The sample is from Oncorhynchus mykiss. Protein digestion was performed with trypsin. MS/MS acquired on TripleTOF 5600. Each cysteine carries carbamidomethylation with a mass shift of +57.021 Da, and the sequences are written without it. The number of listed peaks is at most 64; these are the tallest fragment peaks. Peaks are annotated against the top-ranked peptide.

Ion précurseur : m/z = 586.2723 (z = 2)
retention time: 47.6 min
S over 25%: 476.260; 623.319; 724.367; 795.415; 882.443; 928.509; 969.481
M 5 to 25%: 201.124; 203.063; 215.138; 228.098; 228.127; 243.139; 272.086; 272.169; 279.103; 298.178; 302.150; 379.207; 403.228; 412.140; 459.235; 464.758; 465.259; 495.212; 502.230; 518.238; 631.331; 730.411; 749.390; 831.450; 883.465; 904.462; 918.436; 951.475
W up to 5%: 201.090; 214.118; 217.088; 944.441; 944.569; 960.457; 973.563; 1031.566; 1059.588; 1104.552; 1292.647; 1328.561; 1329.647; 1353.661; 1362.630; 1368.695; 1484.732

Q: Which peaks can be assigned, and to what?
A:
ion	m/z
y3	379.207
y4	476.260
y5	623.319
y6	724.367
y7	795.415
y8	882.443
y9	969.481
b2	203.063
y4-NH3	459.235
y9-H2O	951.475
b3-H2O	272.086
internal-FPG	302.150

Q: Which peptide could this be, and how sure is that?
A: SDSSATFPGFR (firm)